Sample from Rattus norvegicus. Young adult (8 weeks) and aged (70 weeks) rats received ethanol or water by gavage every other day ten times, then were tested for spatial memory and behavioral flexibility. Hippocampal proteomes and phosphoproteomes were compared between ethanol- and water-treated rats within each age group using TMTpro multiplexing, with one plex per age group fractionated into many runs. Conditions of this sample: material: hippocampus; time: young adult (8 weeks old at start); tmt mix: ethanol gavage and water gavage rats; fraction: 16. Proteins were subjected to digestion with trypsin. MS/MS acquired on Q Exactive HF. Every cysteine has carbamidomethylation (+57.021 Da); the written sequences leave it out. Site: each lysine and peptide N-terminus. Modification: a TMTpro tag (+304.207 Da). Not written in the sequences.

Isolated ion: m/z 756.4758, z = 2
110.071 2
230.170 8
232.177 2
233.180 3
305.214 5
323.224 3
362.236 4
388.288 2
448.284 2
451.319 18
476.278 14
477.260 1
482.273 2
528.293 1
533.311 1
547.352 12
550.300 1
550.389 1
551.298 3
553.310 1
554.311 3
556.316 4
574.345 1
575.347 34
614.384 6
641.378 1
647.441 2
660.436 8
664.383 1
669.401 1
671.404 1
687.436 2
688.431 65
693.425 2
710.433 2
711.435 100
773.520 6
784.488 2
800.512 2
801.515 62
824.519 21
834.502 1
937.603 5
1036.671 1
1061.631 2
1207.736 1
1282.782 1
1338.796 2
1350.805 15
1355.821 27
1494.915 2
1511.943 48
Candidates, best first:
1. GNVIIPYK	confident
Formula: C59[13C]14H120N12[15N]4O17
Theoretical neutral mass: 1510.9368 Da
Precursor mass error: +0.1 ppm
Matched intensity: 81%
Backbone bonds with an ion: 7 of 7
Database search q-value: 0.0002
Precursor neutral mass: 1510.937 Da
Residues whose order the peaks leave open: none
Ion assignments:
305.214	whole tag
362.236	b1
448.284	a2
451.319	y1
476.278	b2
547.352	a3
575.347	b3
614.384	y2
660.436	a4
671.404	b4-NH3
688.431	b4
693.425	y3-H2O
711.435	y3
773.520	a5
784.488	b5-NH3
801.515	b5
824.519	y4
937.603	y5
1036.671	y6
1061.631	b7
1511.943	precursor